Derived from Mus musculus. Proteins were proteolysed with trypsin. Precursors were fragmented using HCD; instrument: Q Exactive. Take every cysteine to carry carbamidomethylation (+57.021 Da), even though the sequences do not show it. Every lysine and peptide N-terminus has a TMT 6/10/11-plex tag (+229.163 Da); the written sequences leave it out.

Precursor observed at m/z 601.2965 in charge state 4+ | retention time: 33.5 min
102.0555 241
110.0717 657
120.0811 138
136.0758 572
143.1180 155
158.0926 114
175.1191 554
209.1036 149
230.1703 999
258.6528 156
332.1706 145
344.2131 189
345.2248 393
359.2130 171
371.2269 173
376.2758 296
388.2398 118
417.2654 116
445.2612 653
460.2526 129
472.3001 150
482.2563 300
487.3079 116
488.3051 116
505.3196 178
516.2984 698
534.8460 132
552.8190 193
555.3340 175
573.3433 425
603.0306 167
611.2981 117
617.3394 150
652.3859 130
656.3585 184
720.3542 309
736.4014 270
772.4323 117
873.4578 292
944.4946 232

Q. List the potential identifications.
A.
1. NTAM[+15.9949]GLEEETHAHYIDVAR: 99%

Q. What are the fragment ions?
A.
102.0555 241 immonium E
110.0717 657 immonium H
120.0811 138 ?
136.0758 572 immonium Y
143.1180 155 ?
158.0926 114 y1-NH3
175.1191 554 y1
209.1036 149 internal HA
230.1703 999 whole tag
258.6528 156 ?
332.1706 145 ?
344.2131 189 b1
345.2248 393 y3
359.2130 171 ?
371.2269 173 ?
376.2758 296 ?
388.2398 118 ?
417.2654 116 a2
445.2612 653 b2
460.2526 129 y4
472.3001 150 ?
482.2563 300 ?
487.3079 116 ?
488.3051 116 a3
505.3196 178 ?
516.2984 698 b3
534.8460 132 ?
552.8190 193 ?
555.3340 175 ?
573.3433 425 ?
603.0306 167 ?
611.2981 117 ?
617.3394 150 ?
652.3859 130 ?
656.3585 184 b5-CH4SO
720.3542 309 b5
736.4014 270 y6
772.4323 117 ?
873.4578 292 y7
944.4946 232 y8

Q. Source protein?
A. Serine/threonine-protein kinase SMG1 (Smg1, Q8BKX6), residues 2911 to 2929.